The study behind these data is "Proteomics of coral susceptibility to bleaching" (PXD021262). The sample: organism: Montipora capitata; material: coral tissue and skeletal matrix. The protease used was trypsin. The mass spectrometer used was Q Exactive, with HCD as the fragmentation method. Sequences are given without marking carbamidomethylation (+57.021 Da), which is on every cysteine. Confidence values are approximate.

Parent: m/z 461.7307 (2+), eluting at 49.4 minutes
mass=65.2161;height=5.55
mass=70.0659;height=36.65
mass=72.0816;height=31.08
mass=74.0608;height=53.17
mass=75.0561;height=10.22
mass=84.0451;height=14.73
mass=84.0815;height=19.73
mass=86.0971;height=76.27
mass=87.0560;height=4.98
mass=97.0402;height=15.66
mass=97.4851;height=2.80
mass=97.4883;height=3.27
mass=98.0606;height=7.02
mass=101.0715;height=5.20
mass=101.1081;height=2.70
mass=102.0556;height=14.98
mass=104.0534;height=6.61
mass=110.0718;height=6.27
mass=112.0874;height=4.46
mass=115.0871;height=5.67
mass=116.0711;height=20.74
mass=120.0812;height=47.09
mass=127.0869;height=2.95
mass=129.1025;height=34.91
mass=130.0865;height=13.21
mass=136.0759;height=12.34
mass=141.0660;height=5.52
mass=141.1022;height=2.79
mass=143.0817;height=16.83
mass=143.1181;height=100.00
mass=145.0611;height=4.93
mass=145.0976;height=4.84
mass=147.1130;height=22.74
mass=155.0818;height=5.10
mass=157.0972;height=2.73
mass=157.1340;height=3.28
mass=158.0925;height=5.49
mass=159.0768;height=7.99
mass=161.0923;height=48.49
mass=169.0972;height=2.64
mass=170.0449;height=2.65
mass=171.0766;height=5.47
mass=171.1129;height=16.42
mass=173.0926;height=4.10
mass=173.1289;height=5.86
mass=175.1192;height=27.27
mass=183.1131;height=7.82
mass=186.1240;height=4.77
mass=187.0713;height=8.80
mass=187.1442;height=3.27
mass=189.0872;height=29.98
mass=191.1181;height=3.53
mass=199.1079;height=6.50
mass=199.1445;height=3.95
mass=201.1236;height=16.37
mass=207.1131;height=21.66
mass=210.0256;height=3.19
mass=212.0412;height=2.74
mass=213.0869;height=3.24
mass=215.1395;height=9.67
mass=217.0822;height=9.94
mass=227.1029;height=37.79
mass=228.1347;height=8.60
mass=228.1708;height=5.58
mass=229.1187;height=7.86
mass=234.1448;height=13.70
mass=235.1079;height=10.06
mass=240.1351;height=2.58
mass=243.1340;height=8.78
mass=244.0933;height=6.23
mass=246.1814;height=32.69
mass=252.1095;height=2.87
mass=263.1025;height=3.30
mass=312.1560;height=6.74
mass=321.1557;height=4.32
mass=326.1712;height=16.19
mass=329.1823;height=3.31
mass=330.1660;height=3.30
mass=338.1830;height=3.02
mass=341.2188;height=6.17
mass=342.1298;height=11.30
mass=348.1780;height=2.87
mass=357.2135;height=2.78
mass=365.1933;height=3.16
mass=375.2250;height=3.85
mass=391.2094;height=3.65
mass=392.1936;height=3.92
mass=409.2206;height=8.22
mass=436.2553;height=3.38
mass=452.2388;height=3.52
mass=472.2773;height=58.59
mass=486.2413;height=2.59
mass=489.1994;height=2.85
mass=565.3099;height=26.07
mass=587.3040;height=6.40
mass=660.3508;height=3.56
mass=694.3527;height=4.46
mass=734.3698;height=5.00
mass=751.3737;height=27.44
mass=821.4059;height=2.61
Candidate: TSFDPQ[+0.9840]VK
Confidence: 0.99
Mods: deamidation on Q6
Elemental formula: C41H63N9O15
Precursor mass error: +2.7 ppm
Matched intensity: 39%
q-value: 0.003
Measured neutral mass: 921.447 Da
Ions assigned:
70.0659  imm. P
72.0816  imm. V
74.0608  a1
84.0815  imm. K-NH3
101.1081  imm. K
120.0812  imm. F
129.1025  y1-H2O
130.0865  y1-NH3
147.1130  y1
161.0923  a2
171.0766  b2-H2O
189.0872  b2
228.1708  y2-H2O
246.1814  y2
326.1712  PQ[+0.9840]V internal
342.1298  DPQ[+0.9840] internal
357.2135  y3-H2O
375.2250  y3
472.2773  y4
489.1994  FDPQ[+0.9840] internal
587.3040  y5
734.3698  y6
821.4059  y7